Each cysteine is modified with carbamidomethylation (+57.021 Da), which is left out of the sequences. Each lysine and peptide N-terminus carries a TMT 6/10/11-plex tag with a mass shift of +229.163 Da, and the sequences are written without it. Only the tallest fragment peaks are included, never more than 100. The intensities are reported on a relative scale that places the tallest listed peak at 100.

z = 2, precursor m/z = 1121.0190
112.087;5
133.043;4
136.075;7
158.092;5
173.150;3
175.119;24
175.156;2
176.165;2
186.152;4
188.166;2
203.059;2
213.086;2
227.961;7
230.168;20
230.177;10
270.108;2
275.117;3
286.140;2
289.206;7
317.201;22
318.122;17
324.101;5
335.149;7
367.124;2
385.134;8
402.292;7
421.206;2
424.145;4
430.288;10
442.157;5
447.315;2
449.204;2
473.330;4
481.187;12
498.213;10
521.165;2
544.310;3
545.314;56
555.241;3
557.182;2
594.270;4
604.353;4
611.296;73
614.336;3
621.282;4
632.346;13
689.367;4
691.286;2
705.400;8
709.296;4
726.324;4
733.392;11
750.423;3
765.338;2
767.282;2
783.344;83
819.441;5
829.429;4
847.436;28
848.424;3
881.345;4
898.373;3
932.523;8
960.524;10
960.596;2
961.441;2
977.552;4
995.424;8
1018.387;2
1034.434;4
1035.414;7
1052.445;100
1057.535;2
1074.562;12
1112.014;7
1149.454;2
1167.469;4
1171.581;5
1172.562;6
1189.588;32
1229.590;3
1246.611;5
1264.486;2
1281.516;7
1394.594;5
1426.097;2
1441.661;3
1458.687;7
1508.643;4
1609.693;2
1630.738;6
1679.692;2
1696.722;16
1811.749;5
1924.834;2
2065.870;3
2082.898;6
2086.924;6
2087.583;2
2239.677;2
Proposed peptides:
* SLDSTNLNDGPDGDIYCR 0.99
PTMs: only the fixed ones; Molecular formula: C89[13C]4H146N25[15N]O36S; Mass error: +0.7 ppm; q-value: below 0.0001; From protein: Muscle LIM protein Mlp84B (Mlp84B, Q24400); Measured neutral mass: 2240.023 Da; Residues the ladder does not order: none
Explained peaks:
| m/z | ion |
|---|---|
| 112.087 | R-NH3 immonium |
| 133.043 | C(cam) immonium |
| 136.075 | Y immonium |
| 158.092 | y(1)-NH3 |
| 175.119 | y(1) |
| 213.086 | PD internal |
| 230.168 | intact tag |
| 270.108 | DGP internal |
| 286.140 | GDI internal |
| 289.206 | a(1) |
| 317.201 | b(1) |
| 318.122 | y(2)-NH3 |
| 324.101 | YC internal |
| 335.149 | y(2) |
| 385.134 | DGPD internal |
| 402.292 | a(2) |
| 430.288 | b(2) |
| 449.204 | GDIY internal |
| 481.187 | y(3)-NH3 |
| 498.213 | y(3) |
| 545.314 | b(3) |
| 594.270 | y(4)-NH3 |
| 604.353 | a(4) |
| 611.296 | y(4) |
| 614.336 | b(4)-H2O |
| 632.346 | b(4) |
| 705.400 | a(5) |
| 709.296 | y(5)-NH3 |
| 726.324 | y(5) |
| 733.392 | b(5) |
| 765.338 | y(6)-H2O |
| 783.344 | y(6) |
| 819.441 | a(6) |
| 829.429 | b(6)-H2O |
| 847.436 | b(6) |
| 881.345 | y(7)-NH3 |
| 898.373 | y(7) |
| 932.523 | a(7) |
| 960.524 | b(7) |
| 995.424 | y(8) |
| 1034.434 | y(9)-H2O |
| 1035.414 | y(9)-NH3 |
| 1052.445 | y(9) |
| 1057.535 | b(8)-NH3 |
| 1074.562 | b(8) |
| 1112.014 | parent-H2O 2+ |
| 1149.454 | y(10)-H2O |
| 1167.469 | y(10) |
| 1171.581 | b(9)-H2O |
| 1172.562 | b(9)-NH3 |
| 1189.588 | b(9) |
| 1229.590 | b(10)-NH3 |
| 1246.611 | b(10) |
| 1264.486 | y(11)-NH3 |
| 1281.516 | y(11) |
| 1394.594 | y(12) |
| 1441.661 | b(12)-NH3 |
| 1458.687 | b(12) |
| 1508.643 | y(13) |
| 1609.693 | y(14) |
| 1630.738 | b(14) |
| 1679.692 | y(15)-NH3 |
| 1696.722 | y(15) |
| 1811.749 | y(16) |
| 1924.834 | y(17) |

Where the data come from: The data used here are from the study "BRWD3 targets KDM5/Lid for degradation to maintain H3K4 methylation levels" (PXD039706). Sample organism: Drosophila melanogaster. Conditions of this sample: material: embryos; time: 18-24 h after egg laying; extract: anti-HA immunoprecipitation; mixed conditions: BRWD3-HA IP and Oregon-R control IP, 3 replicates each. Digested with trypsin. Precursors were fragmented using HCD; instrument: Orbitrap Fusion.